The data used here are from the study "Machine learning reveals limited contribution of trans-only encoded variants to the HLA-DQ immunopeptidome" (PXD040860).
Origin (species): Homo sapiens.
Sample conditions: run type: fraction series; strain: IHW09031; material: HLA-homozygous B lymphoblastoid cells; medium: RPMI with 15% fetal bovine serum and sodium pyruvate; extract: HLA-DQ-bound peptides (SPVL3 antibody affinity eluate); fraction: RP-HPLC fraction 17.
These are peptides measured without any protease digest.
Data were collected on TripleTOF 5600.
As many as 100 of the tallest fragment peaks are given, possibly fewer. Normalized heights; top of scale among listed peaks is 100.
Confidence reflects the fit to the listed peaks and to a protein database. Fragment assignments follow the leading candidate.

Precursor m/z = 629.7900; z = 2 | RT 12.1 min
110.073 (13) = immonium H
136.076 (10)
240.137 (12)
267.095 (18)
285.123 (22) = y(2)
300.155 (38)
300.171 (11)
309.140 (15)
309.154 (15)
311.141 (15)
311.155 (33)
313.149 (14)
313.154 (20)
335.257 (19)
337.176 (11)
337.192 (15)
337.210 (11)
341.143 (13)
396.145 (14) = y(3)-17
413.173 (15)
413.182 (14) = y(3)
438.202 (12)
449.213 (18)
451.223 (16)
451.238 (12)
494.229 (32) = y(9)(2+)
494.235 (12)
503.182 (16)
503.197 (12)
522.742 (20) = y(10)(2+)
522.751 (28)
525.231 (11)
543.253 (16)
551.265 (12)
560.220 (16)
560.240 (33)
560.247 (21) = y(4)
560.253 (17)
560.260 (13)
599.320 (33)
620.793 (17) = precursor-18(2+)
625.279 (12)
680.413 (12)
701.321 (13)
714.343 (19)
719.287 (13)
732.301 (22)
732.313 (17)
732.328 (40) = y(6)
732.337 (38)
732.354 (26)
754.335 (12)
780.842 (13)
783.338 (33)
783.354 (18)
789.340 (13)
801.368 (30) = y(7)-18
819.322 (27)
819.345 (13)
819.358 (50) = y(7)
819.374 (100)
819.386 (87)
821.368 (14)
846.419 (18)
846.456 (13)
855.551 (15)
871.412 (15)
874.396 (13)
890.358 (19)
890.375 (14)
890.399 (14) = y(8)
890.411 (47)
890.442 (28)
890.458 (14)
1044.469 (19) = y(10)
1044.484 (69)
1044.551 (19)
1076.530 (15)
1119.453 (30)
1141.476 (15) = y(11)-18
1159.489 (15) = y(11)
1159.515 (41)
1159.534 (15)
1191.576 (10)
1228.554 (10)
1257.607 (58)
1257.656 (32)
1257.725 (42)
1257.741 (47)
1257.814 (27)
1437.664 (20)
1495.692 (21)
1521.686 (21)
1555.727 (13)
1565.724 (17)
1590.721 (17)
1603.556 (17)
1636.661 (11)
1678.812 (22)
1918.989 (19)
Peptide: VDGPASTAFQEH [very strong]
Modifications: none; Monoisotopic mass: 1257.5626 Da; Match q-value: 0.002; Taxon: Homo sapiens; Observed mass: 1257.565 Da; Order taken from the database: T7-A8, E11-H12